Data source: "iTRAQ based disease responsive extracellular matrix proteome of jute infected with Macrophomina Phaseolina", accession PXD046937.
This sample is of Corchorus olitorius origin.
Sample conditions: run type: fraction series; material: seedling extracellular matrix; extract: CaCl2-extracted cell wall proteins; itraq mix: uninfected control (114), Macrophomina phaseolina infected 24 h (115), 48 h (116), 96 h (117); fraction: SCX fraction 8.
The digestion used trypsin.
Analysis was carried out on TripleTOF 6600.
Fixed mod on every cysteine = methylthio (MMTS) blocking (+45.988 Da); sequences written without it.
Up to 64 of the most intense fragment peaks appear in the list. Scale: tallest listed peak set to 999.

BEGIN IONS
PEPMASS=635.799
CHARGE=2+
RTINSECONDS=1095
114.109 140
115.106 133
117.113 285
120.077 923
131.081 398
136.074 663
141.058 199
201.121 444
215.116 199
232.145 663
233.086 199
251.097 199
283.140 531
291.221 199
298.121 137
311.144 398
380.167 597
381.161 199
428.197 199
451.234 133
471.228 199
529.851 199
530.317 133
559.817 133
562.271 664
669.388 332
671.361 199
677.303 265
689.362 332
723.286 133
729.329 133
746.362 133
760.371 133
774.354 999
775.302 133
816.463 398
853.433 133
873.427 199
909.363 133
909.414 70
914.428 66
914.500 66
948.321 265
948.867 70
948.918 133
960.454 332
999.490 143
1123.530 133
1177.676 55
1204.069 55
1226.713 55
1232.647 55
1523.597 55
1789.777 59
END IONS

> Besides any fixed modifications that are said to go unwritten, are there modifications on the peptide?
No.

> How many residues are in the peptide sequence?
The peptide is 11 residues long.

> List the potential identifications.
FYSVPDGWSGR
Certainty: 99%

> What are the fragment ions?
y2 at 232.145 | y5 at 562.271 | y6 at 677.303 | y7 at 774.354 | y8 at 873.427 | y9 at 960.454 | y10 at 1123.530 | b2 at 311.144 | y2-NH3 at 215.116 | y8-H2O++ at 428.197 | b3-H2O at 380.167 | a1 at 120.077 | a2 at 283.140 | immonium Y at 136.074

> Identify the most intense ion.
The peak at m/z 774.354 is assigned to y7, which represents the last 7 residues (PDGWSGR), charge 1+.

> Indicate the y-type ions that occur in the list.
y2, y5, y6, y7, y8, y9 and y10.